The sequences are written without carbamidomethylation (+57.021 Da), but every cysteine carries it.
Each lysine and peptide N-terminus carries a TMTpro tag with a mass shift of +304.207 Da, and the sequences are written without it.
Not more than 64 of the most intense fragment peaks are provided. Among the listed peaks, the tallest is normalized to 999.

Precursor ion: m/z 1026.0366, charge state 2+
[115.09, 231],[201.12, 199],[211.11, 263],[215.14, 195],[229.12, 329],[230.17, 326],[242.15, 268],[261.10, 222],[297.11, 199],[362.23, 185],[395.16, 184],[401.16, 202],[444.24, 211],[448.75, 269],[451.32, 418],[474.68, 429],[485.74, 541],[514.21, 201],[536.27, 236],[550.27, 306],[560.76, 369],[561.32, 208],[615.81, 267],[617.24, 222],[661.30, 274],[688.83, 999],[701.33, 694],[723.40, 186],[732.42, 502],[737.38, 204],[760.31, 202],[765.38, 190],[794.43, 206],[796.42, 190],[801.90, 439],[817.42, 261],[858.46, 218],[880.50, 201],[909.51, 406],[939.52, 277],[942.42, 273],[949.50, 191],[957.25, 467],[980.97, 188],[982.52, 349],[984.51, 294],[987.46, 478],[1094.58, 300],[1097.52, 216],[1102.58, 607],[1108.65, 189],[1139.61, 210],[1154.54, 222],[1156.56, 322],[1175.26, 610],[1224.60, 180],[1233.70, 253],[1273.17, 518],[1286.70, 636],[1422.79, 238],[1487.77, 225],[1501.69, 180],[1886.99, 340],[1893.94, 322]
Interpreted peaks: {"y1 +K": 451.32, "y5": 939.52, "y6 +Y": 1102.58, "y8 +IA": 1286.70, "b4": 765.38, "b6 +IA": 949.50}
Matches:
1) EEAMIAYVEEMK (confidence 0.90)
Modifications: only the fixed ones
Formula: C78[13C]14H149N15[15N]4O28S2
Precursor mass error: -1.2 ppm
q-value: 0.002
Protein: Acyl-CoA-binding domain-containing protein 5 (ACBD5, Q5T8D3)
Protein positions: 111-122
Protein's organism: Homo sapiens
Residues whose order the peaks leave open: E1-M4, I5-A6, V8-M11

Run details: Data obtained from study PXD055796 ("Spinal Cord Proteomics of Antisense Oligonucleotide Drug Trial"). Sample: Homo sapiens. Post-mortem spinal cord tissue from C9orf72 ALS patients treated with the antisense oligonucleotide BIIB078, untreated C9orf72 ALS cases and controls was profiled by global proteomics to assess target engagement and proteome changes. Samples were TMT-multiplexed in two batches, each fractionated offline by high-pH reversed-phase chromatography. Sample details: run type: fraction series; material: spinal cord tissue; extract: high-pH reversed-phase peptide fraction; fraction: 58. Cleaved with trypsin. Fragmentation was carried out by HCD, with Orbitrap Astral as the instrument.